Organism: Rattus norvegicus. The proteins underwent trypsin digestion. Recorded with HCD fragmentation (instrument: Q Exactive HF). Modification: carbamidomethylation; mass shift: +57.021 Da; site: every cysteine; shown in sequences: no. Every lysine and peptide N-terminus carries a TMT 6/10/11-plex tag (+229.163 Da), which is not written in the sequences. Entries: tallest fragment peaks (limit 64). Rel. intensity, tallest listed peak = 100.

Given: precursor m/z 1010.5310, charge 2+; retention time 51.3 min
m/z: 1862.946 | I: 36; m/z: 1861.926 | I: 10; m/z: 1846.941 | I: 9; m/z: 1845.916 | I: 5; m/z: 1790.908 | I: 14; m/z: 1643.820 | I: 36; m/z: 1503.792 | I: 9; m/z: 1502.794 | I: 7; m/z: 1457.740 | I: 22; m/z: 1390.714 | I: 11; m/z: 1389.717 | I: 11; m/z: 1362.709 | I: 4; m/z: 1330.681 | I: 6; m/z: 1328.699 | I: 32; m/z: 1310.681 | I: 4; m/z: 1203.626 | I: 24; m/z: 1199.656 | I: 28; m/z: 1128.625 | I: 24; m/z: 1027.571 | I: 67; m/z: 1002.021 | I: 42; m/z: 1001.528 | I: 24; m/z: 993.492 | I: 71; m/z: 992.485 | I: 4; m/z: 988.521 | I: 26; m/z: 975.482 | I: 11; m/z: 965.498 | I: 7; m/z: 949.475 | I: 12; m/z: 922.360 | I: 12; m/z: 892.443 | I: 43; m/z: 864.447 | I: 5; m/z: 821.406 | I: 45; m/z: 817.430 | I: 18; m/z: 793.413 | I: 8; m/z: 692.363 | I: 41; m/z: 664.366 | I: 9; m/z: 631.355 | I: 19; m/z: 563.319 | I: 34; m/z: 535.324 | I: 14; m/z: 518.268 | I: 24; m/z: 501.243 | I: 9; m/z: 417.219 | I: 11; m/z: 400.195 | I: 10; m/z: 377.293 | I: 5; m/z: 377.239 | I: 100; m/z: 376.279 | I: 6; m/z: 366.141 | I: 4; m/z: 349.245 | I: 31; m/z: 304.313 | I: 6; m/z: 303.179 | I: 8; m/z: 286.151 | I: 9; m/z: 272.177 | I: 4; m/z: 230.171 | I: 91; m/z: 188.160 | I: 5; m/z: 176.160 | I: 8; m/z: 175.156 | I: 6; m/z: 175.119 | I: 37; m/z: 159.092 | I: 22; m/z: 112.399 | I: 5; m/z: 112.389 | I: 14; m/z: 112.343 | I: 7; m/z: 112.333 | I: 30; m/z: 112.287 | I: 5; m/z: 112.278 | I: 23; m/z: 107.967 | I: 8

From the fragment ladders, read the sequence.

Precursor: m/z 1010.5310; charge: 2+; neutral mass: 2019.047 Da.

y series, reading in from the C-terminus, initial value water plus a proton (19.018):
y1 175.119: +156.101 = R
y2 303.179: +128.060 = Q
y3 417.219: +114.040 = N
y4 518.268: +101.049 = T
y5 631.355: +113.087 = L/I
y6 817.430: +186.075 = W
y8 1027.571: +210.141 = possibly L/I + P
y9 1128.625: +101.054 = T
y10 1199.656: +71.031 = A
y11 1328.699: +129.043 = E
y12 1457.740: +129.041 = E
y13 1643.820: +186.080 = W
MH+ minus the last y ion: 376.23 = F with the terminal +229.16

The b series goes from the N-terminus, and its starting value is a proton (1.007):
b1 377.239: +376.232 = F with the terminal +229.16
b2 563.319: +186.080 = W
b3 692.363: +129.044 = E
b4 821.406: +129.043 = E
b5 892.443: +71.037 = A
b6 993.492: +101.049 = T
b8 1203.626: +210.134 = possibly L/I + P
b9 1389.717: +186.091 = W
b10 1502.794: +113.077 = L/I

The steps fix FWEEAT<210.134>WLTNQR, where a mass stands for residues that they leave open. Leu and Ile weigh the same, so both are written L.

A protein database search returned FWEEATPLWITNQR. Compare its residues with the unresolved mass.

- PL: calculated 210.137, observed 210.134
The whole peptide comes to 2019.042 Da, against 2019.047 measured.

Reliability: almost certain
Peaks accounted for:
159.092	imm. W
175.119	y1
230.171	whole tag
286.151	y2-NH3
303.179	y2
349.245	a1
377.239	b1
400.195	y3-NH3
417.219	y3
501.243	y4-NH3
518.268	y4
535.324	a2
563.319	b2
631.355	y5
664.366	a3
692.363	b3
793.413	a4
817.430	y6
821.406	b4
864.447	a5
892.443	b5
965.498	a6
975.482	b6-H2O
993.492	b6
1001.528	precursor-H2O(2+)
1002.021	precursor-NH3(2+)
1027.571	y8
1128.625	y9
1199.656	y10
1203.626	b8
1310.681	y11-H2O
1328.699	y11
1389.717	b9
1390.714	b9 13C
1457.740	y12
1502.794	b10
1503.792	b10 13C
1643.820	y13